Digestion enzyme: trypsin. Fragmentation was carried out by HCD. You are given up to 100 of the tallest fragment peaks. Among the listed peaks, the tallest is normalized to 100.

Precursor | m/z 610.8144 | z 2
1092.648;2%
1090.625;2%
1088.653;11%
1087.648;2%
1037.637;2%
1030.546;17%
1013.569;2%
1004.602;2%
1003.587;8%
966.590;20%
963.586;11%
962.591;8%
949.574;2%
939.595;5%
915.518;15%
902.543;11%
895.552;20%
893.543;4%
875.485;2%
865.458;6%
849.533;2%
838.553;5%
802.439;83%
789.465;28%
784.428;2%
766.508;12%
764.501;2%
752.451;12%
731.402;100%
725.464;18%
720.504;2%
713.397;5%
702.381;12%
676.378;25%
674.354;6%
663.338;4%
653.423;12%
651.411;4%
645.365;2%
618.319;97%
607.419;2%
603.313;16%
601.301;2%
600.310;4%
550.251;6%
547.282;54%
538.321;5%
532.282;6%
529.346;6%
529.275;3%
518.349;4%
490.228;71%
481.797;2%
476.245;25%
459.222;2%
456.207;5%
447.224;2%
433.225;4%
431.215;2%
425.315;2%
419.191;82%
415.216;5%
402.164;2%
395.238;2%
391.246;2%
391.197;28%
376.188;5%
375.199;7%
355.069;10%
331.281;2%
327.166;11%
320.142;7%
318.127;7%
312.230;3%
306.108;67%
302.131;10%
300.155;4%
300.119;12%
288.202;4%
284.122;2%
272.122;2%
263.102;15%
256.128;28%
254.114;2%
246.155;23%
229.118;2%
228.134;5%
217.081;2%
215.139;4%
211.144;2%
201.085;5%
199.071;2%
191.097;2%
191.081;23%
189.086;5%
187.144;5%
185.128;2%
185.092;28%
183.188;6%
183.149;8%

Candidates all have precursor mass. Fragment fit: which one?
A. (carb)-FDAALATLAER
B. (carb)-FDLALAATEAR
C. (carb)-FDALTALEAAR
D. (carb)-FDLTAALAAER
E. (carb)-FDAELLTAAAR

B fits best. Matched b and y ion counts: 5 for A, 15 for B, 7 for C, 7 for D and 5 for E.

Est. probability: 0.99
Peak labels:
731.40: y7
618.32: y6
802.44: y8
419.19: b3
490.23: b4
306.11: b2
547.28: y5
391.20: a3
476.25: y4
246.16: y2
191.08: b1
1030.55: y10
603.31: b5
915.52: y9
302.13: ATE internal
375.20: y3
674.35: b6
201.09: EA internal
713.40: y7-18
300.16: DLA internal
600.31: y6-18
529.28: y5-18
229.12: DL internal
284.12: ATE-18 internal
784.43: y8-18
185.13: LA internal
459.22: y4-17